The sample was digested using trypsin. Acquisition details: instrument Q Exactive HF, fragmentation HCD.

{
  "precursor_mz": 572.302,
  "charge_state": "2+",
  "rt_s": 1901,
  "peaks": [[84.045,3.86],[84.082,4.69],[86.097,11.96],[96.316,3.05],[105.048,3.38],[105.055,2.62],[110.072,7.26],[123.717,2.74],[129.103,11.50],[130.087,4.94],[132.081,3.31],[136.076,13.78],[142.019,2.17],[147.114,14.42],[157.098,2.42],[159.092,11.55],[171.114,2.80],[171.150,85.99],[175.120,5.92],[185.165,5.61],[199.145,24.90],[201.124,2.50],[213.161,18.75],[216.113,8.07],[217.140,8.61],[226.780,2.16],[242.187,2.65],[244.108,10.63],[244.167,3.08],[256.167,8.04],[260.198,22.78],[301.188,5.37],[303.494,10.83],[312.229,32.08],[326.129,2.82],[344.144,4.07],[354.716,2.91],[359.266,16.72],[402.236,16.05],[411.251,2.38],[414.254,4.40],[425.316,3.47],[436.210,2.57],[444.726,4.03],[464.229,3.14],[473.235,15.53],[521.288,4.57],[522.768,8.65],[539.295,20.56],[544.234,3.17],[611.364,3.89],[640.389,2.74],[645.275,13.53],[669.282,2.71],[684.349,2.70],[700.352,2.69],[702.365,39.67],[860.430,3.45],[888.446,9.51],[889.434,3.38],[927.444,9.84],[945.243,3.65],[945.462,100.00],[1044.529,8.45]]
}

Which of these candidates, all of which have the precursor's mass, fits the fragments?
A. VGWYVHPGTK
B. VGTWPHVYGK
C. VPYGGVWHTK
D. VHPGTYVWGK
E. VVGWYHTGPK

Option E.

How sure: 99%
Labelled peaks:
945.462 y8
171.150 a2
702.365 y6
199.145 b2
539.295 y5
402.236 y4
473.235 y8^2
147.114 y1
136.076 immonium Y
159.092 immonium W
129.103 y1-H2O
244.108 int(GW)
927.444 y8-H2O
888.446 y7
522.768 y9^2
1044.529 y9
216.113 int(GW-CO)
256.167 b3
110.072 immonium H
301.188 y3
130.087 y1-NH3
84.082 immonium K-NH3
521.288 y5-H2O
444.726 y7^2
544.234 int(GWYH)
464.229 y8-H2O^2
244.167 y2
684.349 y6-H2O
436.210 y7-NH3^2
157.098 int(VG)